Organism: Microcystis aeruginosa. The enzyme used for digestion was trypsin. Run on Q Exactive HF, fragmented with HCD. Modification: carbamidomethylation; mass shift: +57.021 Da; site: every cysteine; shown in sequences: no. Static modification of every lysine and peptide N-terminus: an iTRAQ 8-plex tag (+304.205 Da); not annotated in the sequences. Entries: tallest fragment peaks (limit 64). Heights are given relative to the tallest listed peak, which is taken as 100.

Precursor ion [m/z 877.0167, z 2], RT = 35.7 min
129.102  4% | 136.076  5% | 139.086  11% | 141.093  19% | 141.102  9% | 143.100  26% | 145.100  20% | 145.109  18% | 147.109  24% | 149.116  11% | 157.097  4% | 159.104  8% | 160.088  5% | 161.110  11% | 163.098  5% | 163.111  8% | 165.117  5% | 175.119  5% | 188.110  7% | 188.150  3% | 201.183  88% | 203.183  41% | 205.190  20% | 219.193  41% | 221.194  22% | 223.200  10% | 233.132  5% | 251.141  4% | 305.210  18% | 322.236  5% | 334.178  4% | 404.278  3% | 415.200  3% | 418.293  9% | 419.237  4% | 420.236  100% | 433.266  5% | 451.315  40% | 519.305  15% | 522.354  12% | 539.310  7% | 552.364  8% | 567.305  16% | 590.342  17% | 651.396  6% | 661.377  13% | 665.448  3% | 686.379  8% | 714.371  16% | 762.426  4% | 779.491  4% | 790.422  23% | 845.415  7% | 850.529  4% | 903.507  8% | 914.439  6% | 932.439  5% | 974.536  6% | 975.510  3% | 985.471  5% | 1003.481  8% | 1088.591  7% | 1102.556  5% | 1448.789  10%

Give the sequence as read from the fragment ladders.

The precursor appears at m/z 877.0167 with charge 2+; its neutral mass is 1752.019 Da.

Reading the y ions from the C-terminus, with water plus a proton (19.018) as the start:
y1 451.315: +432.297 = K(+304.21)
y2 552.364: +101.049 = T
y3 665.448: +113.084 = L/I
y4 779.491: +114.043 = N
y5 850.529: +71.038 = A
Delta mass, final y ion to intact peptide (MH+): 902.50 = a stretch of undetermined residues

Here is the b series, read from the N-terminus and starting from a proton (1.007):
b1 420.236: +419.229 = D with the terminal +304.21
b2 519.305: +99.069 = V
b3 590.342: +71.037 = A
b4 661.377: +71.035 = A
b5 790.422: +129.045 = E
b6 903.507: +113.085 = L/I
b7 974.536: +71.029 = A
b8 1088.591: +114.055 = N
Remainder from the last b ion to MH+ minus water: 646.42 = a stretch of undetermined residues

With a calculated mass of 1752.024 Da, DVAAEIANLTK is the matched peptide. Caveat: nothing in these steps tells L from I.

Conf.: secure, 99%
Peaks accounted for: 305.210 = intact tag; 420.236 = b1; 451.315 = y1; 519.305 = b2; 552.364 = y2; 590.342 = b3; 661.377 = b4; 665.448 = y3; 762.426 = a5; 779.491 = y4; 790.422 = b5; 850.529 = y5; 903.507 = b6; 974.536 = b7; 1088.591 = b8